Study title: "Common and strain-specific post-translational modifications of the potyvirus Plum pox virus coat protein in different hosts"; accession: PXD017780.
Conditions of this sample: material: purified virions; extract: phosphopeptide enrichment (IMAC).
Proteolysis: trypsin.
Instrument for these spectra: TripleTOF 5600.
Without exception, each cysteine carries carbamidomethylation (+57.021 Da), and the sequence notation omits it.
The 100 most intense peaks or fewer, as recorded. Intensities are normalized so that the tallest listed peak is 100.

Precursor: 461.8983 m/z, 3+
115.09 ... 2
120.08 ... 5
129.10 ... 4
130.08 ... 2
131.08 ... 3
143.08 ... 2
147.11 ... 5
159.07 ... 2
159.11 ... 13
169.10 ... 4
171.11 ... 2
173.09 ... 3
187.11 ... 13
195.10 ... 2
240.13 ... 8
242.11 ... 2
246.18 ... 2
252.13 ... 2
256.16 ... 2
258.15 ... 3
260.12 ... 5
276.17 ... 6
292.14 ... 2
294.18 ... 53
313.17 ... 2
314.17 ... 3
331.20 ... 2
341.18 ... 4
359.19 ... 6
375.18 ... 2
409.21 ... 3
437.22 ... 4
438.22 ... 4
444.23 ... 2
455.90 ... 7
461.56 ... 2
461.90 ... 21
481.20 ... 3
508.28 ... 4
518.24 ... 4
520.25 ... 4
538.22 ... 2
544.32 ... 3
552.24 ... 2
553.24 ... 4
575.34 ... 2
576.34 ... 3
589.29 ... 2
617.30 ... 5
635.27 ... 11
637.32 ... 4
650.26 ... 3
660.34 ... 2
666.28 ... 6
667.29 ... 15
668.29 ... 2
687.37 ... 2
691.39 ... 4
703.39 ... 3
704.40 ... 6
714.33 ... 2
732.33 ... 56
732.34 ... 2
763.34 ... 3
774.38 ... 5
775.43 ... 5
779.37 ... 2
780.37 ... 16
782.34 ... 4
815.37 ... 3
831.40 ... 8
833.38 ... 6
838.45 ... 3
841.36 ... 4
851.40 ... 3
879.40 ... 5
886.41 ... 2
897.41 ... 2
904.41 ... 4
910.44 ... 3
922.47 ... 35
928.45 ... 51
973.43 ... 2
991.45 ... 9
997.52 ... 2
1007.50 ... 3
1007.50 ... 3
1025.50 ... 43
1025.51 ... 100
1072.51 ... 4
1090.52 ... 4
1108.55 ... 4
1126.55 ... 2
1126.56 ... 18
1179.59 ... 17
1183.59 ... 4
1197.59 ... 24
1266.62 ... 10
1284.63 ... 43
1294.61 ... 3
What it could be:
1) VSATPPGHEVDFK 99%
Modifications: none | Monoisotopic mass: 1382.6830 Da | Precursor mass error: -7.2 ppm | Matched intensity: 52% | Bonds covered: 12 of 12 | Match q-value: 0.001 | Measured neutral mass: 1382.673 Da | Order not shown by the fragments: none
Peaks accounted for:
y(1) 147.11
y(2) 294.18
y(3) 409.21
y(4) 508.28
y(5) 637.32
y(6) 774.38
y(7) 831.40
y(8) 928.45
y(9) 1025.50
y(10) 1126.55
y(11) 1197.59
y(12) 1284.63
b(2) 187.11
b(3) 258.15
b(4) 359.19
b(11) 1090.52
y(1)-H2O 129.10
y(1)-NH3 130.08
y(2)-H2O 276.17
y(8)-H2O 910.44
y(9)-H2O 1007.50
y(10)-H2O 1108.55
y(11)-H2O 1179.59
y(12)-H2O 1266.62
b(2)-H2O 169.10
b(3)-H2O 240.13
b(4)-H2O 341.18
b(11)-H2O 1072.51
a(2) 159.11
a(4) 331.20
precursor-H2O(3+) 455.90
precursor(3+) 461.90
int. AT 173.09
int. SAT-H2O 242.11
int. PPG 252.13
int. SAT 260.12
int. PGH 292.14
int. HEVD 481.20
int. PPGHE 518.24
int. PGHEV 520.25
int. PPGHEV 617.30
int. PGHEVD 635.27
Imm-F 120.08